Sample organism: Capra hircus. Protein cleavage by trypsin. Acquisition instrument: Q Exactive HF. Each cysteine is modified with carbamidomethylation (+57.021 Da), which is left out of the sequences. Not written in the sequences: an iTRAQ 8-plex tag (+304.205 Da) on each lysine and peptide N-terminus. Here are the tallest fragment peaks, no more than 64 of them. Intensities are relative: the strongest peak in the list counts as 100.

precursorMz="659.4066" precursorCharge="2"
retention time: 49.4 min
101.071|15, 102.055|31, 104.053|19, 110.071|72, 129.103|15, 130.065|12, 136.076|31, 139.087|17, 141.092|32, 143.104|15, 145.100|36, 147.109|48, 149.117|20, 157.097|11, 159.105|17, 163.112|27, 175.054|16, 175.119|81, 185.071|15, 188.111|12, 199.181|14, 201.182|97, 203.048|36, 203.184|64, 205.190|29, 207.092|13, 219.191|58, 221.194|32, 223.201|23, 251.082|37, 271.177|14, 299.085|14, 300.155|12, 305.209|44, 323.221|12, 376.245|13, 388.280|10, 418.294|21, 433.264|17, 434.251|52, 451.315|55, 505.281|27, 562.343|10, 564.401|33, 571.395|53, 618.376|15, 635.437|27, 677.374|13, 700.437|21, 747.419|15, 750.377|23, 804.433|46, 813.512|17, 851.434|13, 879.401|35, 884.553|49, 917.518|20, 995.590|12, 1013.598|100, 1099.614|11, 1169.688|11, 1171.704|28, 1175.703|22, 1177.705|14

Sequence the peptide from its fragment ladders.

Precursor (2+) at m/z 659.4066: neutral mass 1316.799 Da.

From the C-terminus, the y series, with water plus one proton (19.018) as its origin:
y1 175.119: +156.101 = R
y 571.395: +396.276 = residues not identified by this step
y 700.437: +129.042 = E
y 813.512: +113.075 = L/I
y 884.553: +71.041 = A
Interval from the last y ion to the full peptide (MH+): 433.25 = E with the terminal +304.21

With a proton (1.007) as the starting point, the b ladder from the N-terminus reads:
b1 434.251: +433.244 = E with the terminal +304.21
b3 618.376: +184.125 = tentatively A + L/I, order unknown
b4 747.419: +129.043 = E
b5 804.433: +57.014 = G
b6 917.518: +113.085 = L/I
Remaining mass between the last b ion and MH+ - H2O: 382.28 = residues not identified by this step

Across the two ladders, b 917.518 to the complement of y 175.119: 226.18 = tentatively L/I + L/I

Putting the steps together: EALEGL[226.18 Da]R. This is not a full sequence. Any L could be I.

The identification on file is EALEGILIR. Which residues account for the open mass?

226.18 = LI (calculated 226.168)
The whole peptide comes to 1316.797 Da, against 1316.799 measured.

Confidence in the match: 99%
Annotation:
102.06  imm. E
175.12  y1
271.18  y2-NH3
300.16  int. LEG
305.21  whole tag
434.25  b1
571.40  y5
618.38  b3
700.44  y6
747.42  b4
804.43  b5
813.51  y7
884.55  y8
917.52  b6